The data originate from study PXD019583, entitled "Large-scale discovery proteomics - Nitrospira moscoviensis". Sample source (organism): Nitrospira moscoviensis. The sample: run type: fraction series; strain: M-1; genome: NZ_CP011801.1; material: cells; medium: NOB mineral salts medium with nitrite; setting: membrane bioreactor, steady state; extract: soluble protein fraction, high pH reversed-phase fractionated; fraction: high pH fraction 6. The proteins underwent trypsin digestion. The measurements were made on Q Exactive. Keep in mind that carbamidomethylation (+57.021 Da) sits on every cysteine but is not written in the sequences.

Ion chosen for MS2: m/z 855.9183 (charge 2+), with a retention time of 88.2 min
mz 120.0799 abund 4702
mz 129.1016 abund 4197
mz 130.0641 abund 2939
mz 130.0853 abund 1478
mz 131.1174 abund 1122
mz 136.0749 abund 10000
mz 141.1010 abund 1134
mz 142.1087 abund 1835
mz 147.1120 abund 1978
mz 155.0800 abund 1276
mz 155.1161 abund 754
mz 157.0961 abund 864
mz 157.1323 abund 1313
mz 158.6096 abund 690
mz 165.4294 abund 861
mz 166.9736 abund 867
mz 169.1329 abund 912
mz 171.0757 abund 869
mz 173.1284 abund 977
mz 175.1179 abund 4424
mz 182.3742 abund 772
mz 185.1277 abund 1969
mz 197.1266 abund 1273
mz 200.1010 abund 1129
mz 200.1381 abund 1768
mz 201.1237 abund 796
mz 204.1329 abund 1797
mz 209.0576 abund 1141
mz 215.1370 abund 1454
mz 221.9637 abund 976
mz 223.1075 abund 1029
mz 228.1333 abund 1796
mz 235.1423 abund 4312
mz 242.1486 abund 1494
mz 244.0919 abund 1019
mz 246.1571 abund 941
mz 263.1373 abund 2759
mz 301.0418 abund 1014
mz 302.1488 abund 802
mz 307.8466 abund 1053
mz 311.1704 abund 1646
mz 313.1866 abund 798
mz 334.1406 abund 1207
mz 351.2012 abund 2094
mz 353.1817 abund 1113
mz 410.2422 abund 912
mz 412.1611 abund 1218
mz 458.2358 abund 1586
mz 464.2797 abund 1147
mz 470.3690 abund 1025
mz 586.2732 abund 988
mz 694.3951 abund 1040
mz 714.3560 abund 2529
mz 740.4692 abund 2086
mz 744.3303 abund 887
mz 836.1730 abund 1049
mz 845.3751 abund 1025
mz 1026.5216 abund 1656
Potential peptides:
#1 VYTSYAGVYDQIFGK, probability 0.90
Mods: none
Elemental formula: C81H115N17O24
Calculated mass: 1709.8301 Da
Matched intensity: 39%
Protein match: Phosphatidylethanolamine N-methyltransferase (pmtA, A0A0K2G7A6)
Protein positions: 9-23
Protein's organism: Nitrospira moscoviensis
Precursor neutral mass: 1709.822 Da
Residues the ladder does not order: V1-Y2, T3-A6, G7-Q11
Explained peaks:
136.0749,Y immonium
120.0799,F immonium
235.1423,a2+
129.1016,y1-H2O+
263.1373,b2+
351.2012,y3+
147.1120,y1+
204.1329,y2+
228.1333,int AGV
1026.5216,y9+
130.0853,y1-NH3+
464.2797,y4+